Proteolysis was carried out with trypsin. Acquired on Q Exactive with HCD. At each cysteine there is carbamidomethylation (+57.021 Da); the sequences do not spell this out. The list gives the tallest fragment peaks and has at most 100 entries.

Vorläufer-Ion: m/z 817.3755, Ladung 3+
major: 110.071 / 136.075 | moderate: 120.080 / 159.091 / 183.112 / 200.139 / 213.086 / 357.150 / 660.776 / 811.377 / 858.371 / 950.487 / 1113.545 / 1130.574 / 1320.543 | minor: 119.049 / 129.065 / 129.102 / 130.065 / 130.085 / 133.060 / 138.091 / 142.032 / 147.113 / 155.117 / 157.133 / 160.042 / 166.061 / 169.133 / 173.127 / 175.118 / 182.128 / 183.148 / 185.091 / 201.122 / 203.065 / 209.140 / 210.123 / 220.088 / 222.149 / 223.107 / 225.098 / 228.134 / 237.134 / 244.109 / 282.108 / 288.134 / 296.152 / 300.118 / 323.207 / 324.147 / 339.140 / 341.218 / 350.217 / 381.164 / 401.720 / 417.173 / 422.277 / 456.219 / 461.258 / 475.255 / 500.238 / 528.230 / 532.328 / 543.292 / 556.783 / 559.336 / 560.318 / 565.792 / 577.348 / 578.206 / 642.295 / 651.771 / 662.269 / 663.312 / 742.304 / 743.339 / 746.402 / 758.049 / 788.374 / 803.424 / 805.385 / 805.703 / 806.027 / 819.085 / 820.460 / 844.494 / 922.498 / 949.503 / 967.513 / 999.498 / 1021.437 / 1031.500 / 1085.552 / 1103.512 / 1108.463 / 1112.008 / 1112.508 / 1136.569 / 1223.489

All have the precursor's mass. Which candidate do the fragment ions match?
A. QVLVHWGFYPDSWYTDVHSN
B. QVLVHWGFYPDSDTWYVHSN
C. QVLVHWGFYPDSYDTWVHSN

The answer is C.

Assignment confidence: firm, 99%
Matched peaks:
110.07 imm. H
120.08 imm. F
133.06 y1+
136.08 imm. Y
159.09 imm. W
185.09 internal PD-CO
200.14 a2+
203.07 y2-NH3+
209.14 internal VH-CO
210.12 b2-H2O+
213.09 internal PD
225.10 internal HS
228.13 b2+
237.13 internal VH
244.11 internal WG
282.11 internal PDS-H2O
288.13 internal TW
296.15 internal HW-CO
300.12 internal PDS
323.21 b3-H2O+
324.15 internal HW
339.14 y3-H2O+
341.22 b3+
350.22 internal LVH
357.15 y3+
381.16 internal HWG
401.72 b7-H2O++
422.28 b4-H2O+
456.22 y4+
475.26 b8-H2O++
528.23 internal HWGF
556.78 b9-H2O++
559.34 b5-H2O+
560.32 b5-NH3+
565.79 b9++
577.35 b5+
578.21 internal PDSYD
642.30 y5+
651.77 y11-H2O++
660.78 y11++
663.31 b11-NH3++
742.30 y12++
743.34 y6+
746.40 b6-NH3+
788.37 b13-NH3++
803.42 b7-NH3+
811.38 precursor-H2O+++
858.37 y7+
949.50 b8-H2O+
950.49 b8-NH3+
967.51 b8+
1021.44 y8+
1108.46 y9+
1112.01 y18++
1112.51 y18++ iso1
1113.55 b9-NH3+
1130.57 b9+
1223.49 y10+
1320.54 y11+